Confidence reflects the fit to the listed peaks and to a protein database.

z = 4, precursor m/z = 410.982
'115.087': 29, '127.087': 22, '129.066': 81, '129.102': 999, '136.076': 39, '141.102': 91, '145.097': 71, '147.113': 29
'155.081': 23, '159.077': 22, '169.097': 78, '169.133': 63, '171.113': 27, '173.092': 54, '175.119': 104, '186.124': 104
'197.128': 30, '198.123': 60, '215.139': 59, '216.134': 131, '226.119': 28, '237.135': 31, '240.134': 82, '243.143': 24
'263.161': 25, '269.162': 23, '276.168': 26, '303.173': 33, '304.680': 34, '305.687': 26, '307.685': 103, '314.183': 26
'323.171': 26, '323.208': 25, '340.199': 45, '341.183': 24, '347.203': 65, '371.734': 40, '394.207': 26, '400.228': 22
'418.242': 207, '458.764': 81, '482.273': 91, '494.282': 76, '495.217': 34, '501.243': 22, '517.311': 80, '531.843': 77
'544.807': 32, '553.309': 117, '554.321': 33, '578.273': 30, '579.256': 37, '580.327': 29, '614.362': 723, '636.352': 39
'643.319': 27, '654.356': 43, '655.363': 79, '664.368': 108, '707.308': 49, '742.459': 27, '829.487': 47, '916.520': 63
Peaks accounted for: 175.119 is y1 +R, 276.168 is y2 +T, 347.203 is y3 +A, 418.242 is y4 +A, 517.311 is y5 +V, 614.362 is y6 +P, 307.685 is y6²⁺, 742.459 is y7 +K, 371.734 is y7²⁺, 829.487 is y8 +S, 916.520 is y9 +S, 458.764 is y9²⁺, 494.282 is y10²⁺ +A, 544.807 is y11²⁺ +T, 580.327 is y12²⁺ +A, 664.368 is y14²⁺ +PA, 129.066 is b2 +AG, 314.183 is b4 +GK, 482.273 is b6 +PA, 553.309 is b7 +A, 654.356 is b8 +T, 400.228 is y4-H2O, 655.363 is y14-H2O²⁺, 394.207 is b5-NH3, 636.352 is b8-H2O, 141.102 is internal-PA-CO, 145.097 is internal-AT-CO, 155.081 is internal-AT-H2O, 159.077 is internal-AS, 169.097 is internal-PA, 169.133 is internal-PV-CO, 171.113 is internal-VA, 173.092 is internal-AT, 186.124 is internal-GK, 197.128 is internal-PV, 198.123 is internal-SK-H2O, 216.134 is internal-SK, 240.134 is internal-PAA, 243.143 is internal-GGK, 340.199 is internal-GGKP, 341.183 is internal-PAAT
Proposed peptides:
- AGGKPAATASSKPVAATR (99%)
PTMs: none; Explained intensity: 65%; Bond coverage: 14 of 17; Protein: Uncharacterized protein (MXAN_1419, Q1DCE7); Residues: 140-157; Neutral mass: 1639.899 Da; Stretches of unproven order: A1-G2, G3-K4, P5-A6

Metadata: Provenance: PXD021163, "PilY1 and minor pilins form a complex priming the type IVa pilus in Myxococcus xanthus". Organism: Myxococcus xanthus DK 1622. The sample: strain: DK1622 derivative. The sample was digested using trypsin. The mass spectrometer used for acquisition was Q Exactive.